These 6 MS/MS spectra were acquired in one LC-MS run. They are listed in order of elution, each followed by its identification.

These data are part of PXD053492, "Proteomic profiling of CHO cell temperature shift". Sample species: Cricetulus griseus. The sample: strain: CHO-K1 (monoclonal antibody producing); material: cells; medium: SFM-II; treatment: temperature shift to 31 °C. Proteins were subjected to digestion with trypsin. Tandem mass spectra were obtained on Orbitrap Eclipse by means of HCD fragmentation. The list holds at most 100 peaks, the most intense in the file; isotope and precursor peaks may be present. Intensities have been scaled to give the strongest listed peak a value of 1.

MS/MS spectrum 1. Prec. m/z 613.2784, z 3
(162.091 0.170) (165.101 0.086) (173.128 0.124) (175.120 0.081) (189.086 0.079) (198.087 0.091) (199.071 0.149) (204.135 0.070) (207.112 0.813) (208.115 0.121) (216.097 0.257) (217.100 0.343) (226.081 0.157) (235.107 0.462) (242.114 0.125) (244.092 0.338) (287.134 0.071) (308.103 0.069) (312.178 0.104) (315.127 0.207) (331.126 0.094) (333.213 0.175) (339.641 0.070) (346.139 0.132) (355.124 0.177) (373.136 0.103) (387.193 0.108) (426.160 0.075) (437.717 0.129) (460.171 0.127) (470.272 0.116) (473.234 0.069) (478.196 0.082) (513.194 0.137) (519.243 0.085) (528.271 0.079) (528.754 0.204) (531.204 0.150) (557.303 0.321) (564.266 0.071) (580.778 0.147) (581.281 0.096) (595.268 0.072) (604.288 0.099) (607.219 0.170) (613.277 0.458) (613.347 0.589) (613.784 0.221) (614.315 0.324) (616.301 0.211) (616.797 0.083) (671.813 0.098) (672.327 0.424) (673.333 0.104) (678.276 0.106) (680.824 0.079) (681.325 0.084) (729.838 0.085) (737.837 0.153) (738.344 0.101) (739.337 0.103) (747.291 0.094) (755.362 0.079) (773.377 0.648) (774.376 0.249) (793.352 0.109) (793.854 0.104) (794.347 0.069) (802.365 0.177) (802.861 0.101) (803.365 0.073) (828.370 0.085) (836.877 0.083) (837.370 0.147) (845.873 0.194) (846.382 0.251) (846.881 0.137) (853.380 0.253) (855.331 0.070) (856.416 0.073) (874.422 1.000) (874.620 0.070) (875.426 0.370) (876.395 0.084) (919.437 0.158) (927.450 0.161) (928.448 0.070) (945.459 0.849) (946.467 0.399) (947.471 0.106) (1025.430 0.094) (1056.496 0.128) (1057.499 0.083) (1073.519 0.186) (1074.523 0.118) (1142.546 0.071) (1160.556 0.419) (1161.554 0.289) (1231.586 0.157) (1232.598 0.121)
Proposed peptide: FSENEASQATTDSHSVK
Assignment confidence: 99%
PTMs: none; Mass error: +0.4 ppm; From protein: Transforming, acidic coiled-coil containing protein 1 (Tacc1, A0A8C2LAP1); Observed mass: 1836.813 Da
Identified fragments:
198.087 internal-SQ-H2O
207.112 a2
208.115 a2 M+1
216.097 internal-SQ
217.100 b2-H2O
226.081 internal-EN-H2O
235.107 b2
244.092 internal-EN
287.134 internal-ASQ
315.127 internal-NEA
331.126 internal-SEN
333.213 y3
346.139 b3-H2O
355.124 internal-ENE-H2O
373.136 internal-ENE
387.193 y7 2+
437.717 y8 2+
470.272 y4
473.234 y9 2+
478.196 b4
528.754 y10-NH3 2+
557.303 y5
580.778 y11 2+
581.281 y11 2+ M+1
613.277 p 3+
616.301 y12 2+
616.797 y12 2+ M+1
671.813 y13-H2O 2+
672.327 y6
673.333 y6 M+1
678.276 b6
680.824 y13 2+
681.325 y13 2+ M+1
737.837 y14 2+
738.344 y14 2+ M+1
747.291 b7-H2O
755.362 y7-H2O
773.377 y7
774.376 y7 M+1
793.352 y15-H2O 2+
793.854 y15-H2O 2+ M+1
802.365 y15 2+
802.861 y15 2+ M+1
803.365 y15 2+ M+2
836.877 y16-H2O 2+
837.370 y16-NH3 2+
845.873 y16 2+
846.382 y16 2+ M+1
846.881 y16 2+ M+2
856.416 y8-H2O
874.422 y8
875.426 y8 M+1
927.450 y9-H2O
928.448 y9-H2O M+1
945.459 y9
946.467 y9 M+1
947.471 y9 M+2
1056.496 y10-NH3
1057.499 y10-NH3 M+1
1073.519 y10
1074.523 y10 M+1
1142.546 y11-H2O
1160.556 y11
1161.554 y11 M+1
1231.586 y12
1232.598 y12 M+1

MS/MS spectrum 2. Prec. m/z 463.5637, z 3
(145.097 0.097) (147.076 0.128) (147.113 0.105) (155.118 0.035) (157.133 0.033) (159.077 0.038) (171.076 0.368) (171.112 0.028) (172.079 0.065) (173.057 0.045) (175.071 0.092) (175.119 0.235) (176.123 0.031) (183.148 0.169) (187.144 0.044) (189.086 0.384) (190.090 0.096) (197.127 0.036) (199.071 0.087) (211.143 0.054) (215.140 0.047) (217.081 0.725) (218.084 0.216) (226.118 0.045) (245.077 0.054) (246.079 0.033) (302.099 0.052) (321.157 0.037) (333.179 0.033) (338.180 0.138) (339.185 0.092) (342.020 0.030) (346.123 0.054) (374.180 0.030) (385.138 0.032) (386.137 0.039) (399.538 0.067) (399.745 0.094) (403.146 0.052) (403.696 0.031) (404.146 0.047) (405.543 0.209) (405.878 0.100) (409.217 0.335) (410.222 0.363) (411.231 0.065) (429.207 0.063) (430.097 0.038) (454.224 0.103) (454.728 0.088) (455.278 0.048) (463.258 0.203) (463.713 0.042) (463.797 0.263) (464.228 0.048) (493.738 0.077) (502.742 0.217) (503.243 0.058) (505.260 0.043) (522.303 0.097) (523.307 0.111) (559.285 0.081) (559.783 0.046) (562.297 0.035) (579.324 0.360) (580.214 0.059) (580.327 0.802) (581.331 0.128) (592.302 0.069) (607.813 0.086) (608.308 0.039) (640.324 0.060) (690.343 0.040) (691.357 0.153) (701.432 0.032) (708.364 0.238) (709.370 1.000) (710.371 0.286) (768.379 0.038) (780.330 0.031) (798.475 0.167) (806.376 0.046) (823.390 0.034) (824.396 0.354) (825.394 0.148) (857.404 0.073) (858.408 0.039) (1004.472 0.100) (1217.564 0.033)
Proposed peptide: SSPLFSQHTAADK
Assignment confidence: 90%
PTMs: none; Mass error: -2.8 ppm; Observed mass: 1387.669 Da
Identified fragments:
147.076 a2
147.113 y1
175.071 b2
333.179 y3
405.543 y11 3+
405.878 y11 3+ M+1
429.207 y8 2+
493.738 y9-H2O 2+
502.742 y9 2+
503.243 y9 2+ M+1
505.260 y5
559.285 y10 2+
559.783 y10 2+ M+1
607.813 y11 2+
857.404 y8
858.408 y8 M+1
1004.472 y9
Looks chimeric with: TDEGIAYR, 2+, precursor 462.72. Ions: y1 175.119, b2 217.081, y2 338.180, b3 346.123, b4 403.146, y3 409.217, y4 522.303, y5 579.324, y6 708.364, y7 823.390

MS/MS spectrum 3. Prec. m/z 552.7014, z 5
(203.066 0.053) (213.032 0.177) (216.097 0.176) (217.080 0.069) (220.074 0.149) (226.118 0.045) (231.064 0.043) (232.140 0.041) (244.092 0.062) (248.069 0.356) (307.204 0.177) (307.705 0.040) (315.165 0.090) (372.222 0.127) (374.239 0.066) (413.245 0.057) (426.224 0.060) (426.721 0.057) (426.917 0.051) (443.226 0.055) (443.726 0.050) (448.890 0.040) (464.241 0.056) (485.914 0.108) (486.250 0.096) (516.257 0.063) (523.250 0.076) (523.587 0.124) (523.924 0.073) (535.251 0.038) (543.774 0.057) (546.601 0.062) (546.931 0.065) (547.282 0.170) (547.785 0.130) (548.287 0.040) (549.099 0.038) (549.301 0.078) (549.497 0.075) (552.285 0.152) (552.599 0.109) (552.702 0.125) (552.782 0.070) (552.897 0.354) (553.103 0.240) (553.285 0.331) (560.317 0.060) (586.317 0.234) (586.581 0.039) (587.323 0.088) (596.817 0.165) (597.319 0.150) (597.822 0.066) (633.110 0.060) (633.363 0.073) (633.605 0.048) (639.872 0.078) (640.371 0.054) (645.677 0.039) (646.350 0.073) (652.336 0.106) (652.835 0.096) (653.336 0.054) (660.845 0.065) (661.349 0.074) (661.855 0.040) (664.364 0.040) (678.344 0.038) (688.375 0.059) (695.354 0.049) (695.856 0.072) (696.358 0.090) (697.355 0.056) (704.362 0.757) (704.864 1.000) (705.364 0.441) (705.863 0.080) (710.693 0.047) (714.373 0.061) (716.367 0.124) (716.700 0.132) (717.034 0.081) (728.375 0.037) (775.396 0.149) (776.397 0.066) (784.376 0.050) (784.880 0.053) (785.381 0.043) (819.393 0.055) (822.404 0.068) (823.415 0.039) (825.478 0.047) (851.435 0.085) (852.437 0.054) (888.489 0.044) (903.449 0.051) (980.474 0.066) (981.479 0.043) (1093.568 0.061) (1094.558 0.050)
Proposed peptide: DDSVKPKPEEEVKPVKEPDIKPQK
Assignment confidence: 90%
PTMs: none; Mass error: -1.7 ppm; Observed mass: 2758.471 Da
Identified fragments:
203.066 a2
231.064 b2
307.204 y5 2+
307.705 y5 2+ M+1
372.222 y3
413.245 y7 2+
426.917 y11 3+
549.099 p-H2O 5+
549.301 p-NH3 5+
549.497 p-NH3 5+ M+1
552.702 p 5+
639.872 y11 2+
640.371 y11 2+ M+1
645.677 b17 3+
716.367 b19 3+
716.700 b19 3+ M+1
717.034 b19 3+ M+2
825.478 y7
Looks chimeric with: SC(+57.02)SQVLEHQPDNIK, 3+, precursor 552.26. Ions: b2 248.069, y3 374.239, y5 586.317, y6 714.373, y7 851.435, y8 980.474, y9 1093.568

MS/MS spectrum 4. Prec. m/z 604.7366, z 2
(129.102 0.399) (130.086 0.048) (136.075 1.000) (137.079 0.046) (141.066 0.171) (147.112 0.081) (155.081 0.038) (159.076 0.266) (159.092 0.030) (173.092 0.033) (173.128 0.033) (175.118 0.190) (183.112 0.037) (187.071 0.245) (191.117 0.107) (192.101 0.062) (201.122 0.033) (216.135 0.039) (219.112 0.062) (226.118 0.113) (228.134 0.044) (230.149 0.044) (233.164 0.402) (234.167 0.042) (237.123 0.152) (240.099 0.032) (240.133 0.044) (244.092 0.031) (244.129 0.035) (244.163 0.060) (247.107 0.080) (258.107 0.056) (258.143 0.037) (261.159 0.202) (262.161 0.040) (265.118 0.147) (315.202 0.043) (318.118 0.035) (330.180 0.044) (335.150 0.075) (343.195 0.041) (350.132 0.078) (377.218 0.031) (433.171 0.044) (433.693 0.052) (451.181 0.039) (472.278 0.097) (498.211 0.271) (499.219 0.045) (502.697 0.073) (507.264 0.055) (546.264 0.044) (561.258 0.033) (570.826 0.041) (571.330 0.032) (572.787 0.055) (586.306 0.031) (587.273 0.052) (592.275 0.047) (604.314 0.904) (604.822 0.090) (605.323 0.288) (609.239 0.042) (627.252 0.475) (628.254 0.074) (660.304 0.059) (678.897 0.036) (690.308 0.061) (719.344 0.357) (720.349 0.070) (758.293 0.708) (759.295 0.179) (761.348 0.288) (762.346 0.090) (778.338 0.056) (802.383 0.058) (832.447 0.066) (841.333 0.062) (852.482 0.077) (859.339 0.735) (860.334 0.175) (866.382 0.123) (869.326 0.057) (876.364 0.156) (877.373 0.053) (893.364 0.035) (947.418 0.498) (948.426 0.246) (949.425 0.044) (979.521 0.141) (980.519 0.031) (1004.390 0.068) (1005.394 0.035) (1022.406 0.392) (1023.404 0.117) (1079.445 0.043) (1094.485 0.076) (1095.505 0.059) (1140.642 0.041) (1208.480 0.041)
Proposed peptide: GEYTMEYC(+57.02)R
Assignment confidence: 99%
PTMs: carbamidomethylation on C8; Mass error: -4.3 ppm; From protein: Elongation factor G, mitochondrial (Gfm1, G3I518); Observed mass: 1207.459 Da
Identified fragments:
136.075 Imm-Y
137.079 Imm-Y M+1
159.076 a2
175.118 y1
187.071 b2
237.123 internal-YT-CO
247.107 internal-YT-H2O
265.118 internal-YT
335.150 y2
350.132 b3
433.171 b4-H2O
451.181 b4
498.211 y3
499.219 y3 M+1
502.697 y7-H2O 2+
609.239 y4-H2O
627.252 y4
628.254 y4 M+1
758.293 y5
759.295 y5 M+1
841.333 y6-H2O
859.339 y6
1004.390 y7-H2O
1005.394 y7-H2O M+1
1022.406 y7
1023.404 y7 M+1

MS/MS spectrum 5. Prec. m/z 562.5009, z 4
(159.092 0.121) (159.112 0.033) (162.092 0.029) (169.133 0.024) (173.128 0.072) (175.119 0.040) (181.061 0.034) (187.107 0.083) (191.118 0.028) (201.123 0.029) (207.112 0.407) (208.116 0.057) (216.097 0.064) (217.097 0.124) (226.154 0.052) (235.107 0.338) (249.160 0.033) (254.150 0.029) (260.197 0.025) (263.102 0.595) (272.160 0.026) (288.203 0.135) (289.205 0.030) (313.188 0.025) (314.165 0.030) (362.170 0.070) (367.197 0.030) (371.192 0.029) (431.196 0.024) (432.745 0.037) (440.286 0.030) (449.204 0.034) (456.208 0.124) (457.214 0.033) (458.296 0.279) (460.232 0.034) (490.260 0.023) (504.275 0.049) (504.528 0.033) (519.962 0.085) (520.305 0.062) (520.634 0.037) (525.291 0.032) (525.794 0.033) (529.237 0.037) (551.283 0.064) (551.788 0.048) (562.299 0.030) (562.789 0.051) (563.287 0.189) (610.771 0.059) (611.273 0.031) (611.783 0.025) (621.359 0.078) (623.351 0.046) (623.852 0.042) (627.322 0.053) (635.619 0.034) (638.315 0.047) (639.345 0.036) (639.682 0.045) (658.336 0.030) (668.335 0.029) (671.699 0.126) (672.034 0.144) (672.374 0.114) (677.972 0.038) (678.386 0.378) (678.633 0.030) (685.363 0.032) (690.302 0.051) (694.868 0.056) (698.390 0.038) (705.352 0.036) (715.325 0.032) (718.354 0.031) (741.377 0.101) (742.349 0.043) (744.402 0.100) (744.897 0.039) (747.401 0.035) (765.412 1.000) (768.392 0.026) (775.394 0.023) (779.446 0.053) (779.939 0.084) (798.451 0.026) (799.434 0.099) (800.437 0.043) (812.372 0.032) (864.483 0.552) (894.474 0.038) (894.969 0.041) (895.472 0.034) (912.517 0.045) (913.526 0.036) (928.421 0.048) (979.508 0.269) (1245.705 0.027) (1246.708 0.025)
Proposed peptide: SQQERDPWYEWDHSDLR
Assignment confidence: 90%
PTMs: none; Mass error: -1.4 ppm; From protein: NADH dehydrogenase [ubiquinone] 1 beta subcomplex subunit 8, mitochondrial (Ndufb8, A0A8C2LC04); Observed mass: 2245.974 Da
Identified fragments:
159.092 Imm-W
175.119 y1
216.097 b2
288.203 y2
289.205 y2 M+1
314.165 y5 2+
456.208 y7-NH3 2+
490.260 y4
529.237 y8 2+
610.771 y9 2+
611.273 y9 2+ M+1
627.322 y5
677.972 y15 3+
742.349 y6
928.421 y7

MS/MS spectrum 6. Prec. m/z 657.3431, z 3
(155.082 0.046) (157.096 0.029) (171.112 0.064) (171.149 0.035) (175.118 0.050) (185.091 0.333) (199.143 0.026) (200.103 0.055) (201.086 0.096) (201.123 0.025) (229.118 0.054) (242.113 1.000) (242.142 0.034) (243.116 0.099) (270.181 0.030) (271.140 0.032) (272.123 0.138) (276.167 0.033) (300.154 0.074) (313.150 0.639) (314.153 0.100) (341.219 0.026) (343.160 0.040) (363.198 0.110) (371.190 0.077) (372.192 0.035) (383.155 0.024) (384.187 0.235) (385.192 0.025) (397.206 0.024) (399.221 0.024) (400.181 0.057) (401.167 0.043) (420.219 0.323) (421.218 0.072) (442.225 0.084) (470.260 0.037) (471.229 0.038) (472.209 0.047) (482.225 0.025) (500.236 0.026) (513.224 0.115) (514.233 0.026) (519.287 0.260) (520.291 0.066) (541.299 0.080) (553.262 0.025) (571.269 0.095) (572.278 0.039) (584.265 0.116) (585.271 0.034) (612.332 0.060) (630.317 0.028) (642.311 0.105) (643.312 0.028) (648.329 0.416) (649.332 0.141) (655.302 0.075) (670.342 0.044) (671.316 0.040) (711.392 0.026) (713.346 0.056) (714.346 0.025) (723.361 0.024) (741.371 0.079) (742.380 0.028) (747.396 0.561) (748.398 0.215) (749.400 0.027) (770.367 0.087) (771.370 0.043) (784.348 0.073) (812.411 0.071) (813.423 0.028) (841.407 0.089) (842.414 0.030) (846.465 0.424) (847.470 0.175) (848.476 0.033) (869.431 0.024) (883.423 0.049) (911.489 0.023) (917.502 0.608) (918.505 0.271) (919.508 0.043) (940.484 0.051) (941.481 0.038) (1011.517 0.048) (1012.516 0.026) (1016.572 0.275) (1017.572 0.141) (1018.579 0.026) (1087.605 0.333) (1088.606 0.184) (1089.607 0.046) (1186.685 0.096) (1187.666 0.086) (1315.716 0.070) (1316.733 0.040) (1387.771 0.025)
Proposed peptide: (+42.01)-AAGAAEAAEVAVAVVEVGSTR
Assignment confidence: 99%
PTMs: acetylation on the N-terminus; Mass error: -2.1 ppm; From protein: Glutaredoxin-3 (Glrx3, A0A8C2MFP7); Observed mass: 1969.007 Da
Identified fragments:
157.096 a2
171.112 internal-VA
171.149 internal-VV-CO
175.118 y1
185.091 b2
199.143 internal-VV
200.103 internal-AGA
201.086 internal-AE
201.123 internal-EV-CO
229.118 internal-EV
242.113 b3
243.116 b3 M+1
270.181 internal-VAV
271.140 internal-AGAA
272.123 internal-AAE
276.167 y2
300.154 internal-AEV
313.150 b4
314.153 b4 M+1
341.219 internal-VAVA
343.160 internal-AAEA
363.198 y3
371.190 internal-AAEV
372.192 internal-AAEV M+1
384.187 b5
385.192 b5 M+1
399.221 internal-EVAV
401.167 internal-EAAE
420.219 y4
421.218 y4 M+1
513.224 b6
519.287 y5
520.291 y5 M+1
584.265 b7
585.271 b7 M+1
630.317 y6-H2O
648.329 y6
649.332 y6 M+1
655.302 b8
747.396 y7
748.398 y7 M+1
749.400 y7 M+2
784.348 b9
846.465 y8
847.470 y8 M+1
848.476 y8 M+2
917.502 y9
918.505 y9 M+1
919.508 y9 M+2
1016.572 y10
1017.572 y10 M+1
1018.579 y10 M+2
1087.605 y11
1088.606 y11 M+1
1089.607 y11 M+2
1186.685 y12
1315.716 y13